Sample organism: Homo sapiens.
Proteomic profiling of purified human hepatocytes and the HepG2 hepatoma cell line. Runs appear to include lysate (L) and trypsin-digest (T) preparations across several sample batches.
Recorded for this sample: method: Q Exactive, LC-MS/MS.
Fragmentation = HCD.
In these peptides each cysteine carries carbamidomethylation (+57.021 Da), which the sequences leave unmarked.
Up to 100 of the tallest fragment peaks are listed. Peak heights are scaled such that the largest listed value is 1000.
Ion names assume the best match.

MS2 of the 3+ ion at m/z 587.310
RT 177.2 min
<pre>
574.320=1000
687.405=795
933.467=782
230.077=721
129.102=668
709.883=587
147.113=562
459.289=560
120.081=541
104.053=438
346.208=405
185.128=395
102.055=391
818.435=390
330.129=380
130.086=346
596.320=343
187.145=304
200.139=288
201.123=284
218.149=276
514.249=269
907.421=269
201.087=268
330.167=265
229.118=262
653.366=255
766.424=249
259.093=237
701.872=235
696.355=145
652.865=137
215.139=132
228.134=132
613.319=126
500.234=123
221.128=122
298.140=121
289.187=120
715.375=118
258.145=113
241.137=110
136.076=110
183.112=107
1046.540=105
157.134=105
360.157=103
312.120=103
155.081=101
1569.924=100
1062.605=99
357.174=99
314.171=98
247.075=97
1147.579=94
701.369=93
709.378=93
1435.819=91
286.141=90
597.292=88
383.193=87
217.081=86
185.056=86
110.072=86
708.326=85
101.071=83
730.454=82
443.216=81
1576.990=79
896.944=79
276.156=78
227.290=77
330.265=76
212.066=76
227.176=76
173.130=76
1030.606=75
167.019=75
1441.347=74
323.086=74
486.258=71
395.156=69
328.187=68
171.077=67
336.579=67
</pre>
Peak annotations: 147.113 -> y1 +K | 218.149 -> y2 +A | 289.187 -> y3 +A | 346.208 -> y4 +G | 459.289 -> y5 +L | 574.320 -> y6 +D | 687.405 -> y7 +L | 818.435 -> y8 +M | 933.467 -> y9 +D | 1046.540 -> y10 +L | 185.128 -> b2 +LA | 314.171 -> b3 +E | 443.216 -> b4 +E | 514.249 -> b5 +A | 613.319 -> b6 +V | 129.102 -> y1-H2O | 130.086 -> y1-NH3 | 200.139 -> y2-H2O | 201.123 -> y2-NH3 | 715.375 -> y14-NH3^2 | 696.355 -> b7-H2O | 157.134 -> a2 | 486.258 -> a5 | 187.145 -> TL-CO internal | 201.087 -> AE internal | 215.139 -> TL internal | 229.118 -> LD internal | 247.075 -> DM internal | 259.093 -> EE internal | 286.141 -> DLG internal | 312.120 -> AEE-H2O internal | 330.129 -> AEE internal | 330.167 -> TLD internal | 357.174 -> DLGA internal | 360.157 -> LDM internal | 102.055 -> imm E | 104.053 -> imm M
Hits:
1) LAEEAVTLDMLDLGAAK | 99%
Modifications: none; Calculated monoisotopic mass: 1758.9074 Da; Intensity explained: 62%; Protein match: ATP synthase F(1) complex subunit delta, mitochondrial (ATP5F1D, P30049)